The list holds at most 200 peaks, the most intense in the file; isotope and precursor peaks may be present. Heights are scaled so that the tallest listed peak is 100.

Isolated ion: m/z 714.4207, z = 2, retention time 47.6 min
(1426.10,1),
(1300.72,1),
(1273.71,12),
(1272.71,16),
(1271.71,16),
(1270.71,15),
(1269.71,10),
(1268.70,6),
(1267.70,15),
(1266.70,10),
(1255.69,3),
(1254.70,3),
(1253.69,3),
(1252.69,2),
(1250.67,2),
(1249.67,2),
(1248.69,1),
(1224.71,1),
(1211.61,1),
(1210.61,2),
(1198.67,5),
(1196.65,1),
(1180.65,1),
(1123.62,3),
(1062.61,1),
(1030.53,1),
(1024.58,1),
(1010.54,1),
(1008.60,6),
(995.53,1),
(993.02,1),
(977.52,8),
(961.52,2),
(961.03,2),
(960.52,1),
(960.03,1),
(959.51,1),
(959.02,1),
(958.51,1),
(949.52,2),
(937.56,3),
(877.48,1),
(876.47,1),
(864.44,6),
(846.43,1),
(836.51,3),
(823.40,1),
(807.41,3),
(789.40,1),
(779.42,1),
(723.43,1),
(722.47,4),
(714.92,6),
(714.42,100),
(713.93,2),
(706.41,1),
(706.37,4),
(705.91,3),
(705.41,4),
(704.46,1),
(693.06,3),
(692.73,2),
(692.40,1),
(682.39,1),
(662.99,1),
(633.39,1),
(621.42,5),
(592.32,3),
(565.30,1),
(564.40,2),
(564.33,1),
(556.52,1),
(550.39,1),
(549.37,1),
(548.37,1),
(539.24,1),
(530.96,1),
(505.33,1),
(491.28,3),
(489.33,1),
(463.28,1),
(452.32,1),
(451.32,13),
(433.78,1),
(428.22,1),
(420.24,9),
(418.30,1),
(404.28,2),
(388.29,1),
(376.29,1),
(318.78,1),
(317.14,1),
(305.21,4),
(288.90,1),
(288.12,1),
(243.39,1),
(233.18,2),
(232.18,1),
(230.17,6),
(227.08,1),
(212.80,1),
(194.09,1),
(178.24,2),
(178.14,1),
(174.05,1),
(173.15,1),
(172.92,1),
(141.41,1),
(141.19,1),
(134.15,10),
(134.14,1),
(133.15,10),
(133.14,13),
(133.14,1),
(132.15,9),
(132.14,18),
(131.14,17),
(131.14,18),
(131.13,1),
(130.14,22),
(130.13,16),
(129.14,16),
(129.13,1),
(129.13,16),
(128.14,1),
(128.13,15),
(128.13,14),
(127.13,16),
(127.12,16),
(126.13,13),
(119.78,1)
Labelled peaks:
- 126.13: reporter ion
- 127.12: reporter ion
- 127.13: reporter ion
- 128.13: reporter ion
- 128.13: reporter ion
- 128.14: reporter ion
- 129.13: reporter ion
- 129.13: reporter ion
- 129.14: reporter ion
- 130.13: reporter ion
- 130.14: reporter ion
- 131.13: reporter ion
- 131.14: reporter ion
- 131.14: reporter ion
- 132.14: reporter ion
- 132.15: reporter ion
- 133.14: reporter ion
- 133.14: reporter ion
- 133.15: reporter ion
- 134.14: reporter ion
- 134.15: reporter ion
- 305.21: whole tag
- 317.14: int(TNT)
- 420.24: b1
- 451.32: y1
- 452.32: y1 iso1
- 463.28: a2
- 491.28: b2
- 564.33: a3
- 564.40: y2
- 592.32: b3
- 621.42: y3
- 704.46: y4-H2O
- 705.41: prec-H2O(2+)
- 705.91: prec-NH3(2+)
- 706.37: b4
- 706.41: prec-NH3(2+) iso1
- 714.42: prec(2+)
- 714.92: prec(2+) iso1
- 722.47: y4
- 779.42: a5
- 789.40: b5-H2O
- 807.41: b5
- 836.51: y5
- 846.43: b6-H2O
- 864.44: b6
- 937.56: y6
- 949.52: a7
- 977.52: b7
- 1008.60: y7
Putative peptide: [+304.2071]-DATNTGIK[+304.2071]
Chance of being right: 99%
Elemental formula: C49[13C]14H108N12[15N]4O20 | Theoretical neutral mass: 1426.8277 Da | Mass error: -0.6 ppm | Organism: Homo sapiens | Observed mass: 1426.827 Da | Residues whose order the peaks leave open: none

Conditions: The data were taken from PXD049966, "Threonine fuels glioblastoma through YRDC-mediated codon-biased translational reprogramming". Sample from Homo sapiens. Recorded for this sample: strain: GSC456; material: glioblastoma stem cells; health: glioblastoma; fraction: 04. Proteolysis was carried out with trypsin. Recorded with HCD fragmentation (instrument: Orbitrap Fusion Lumos).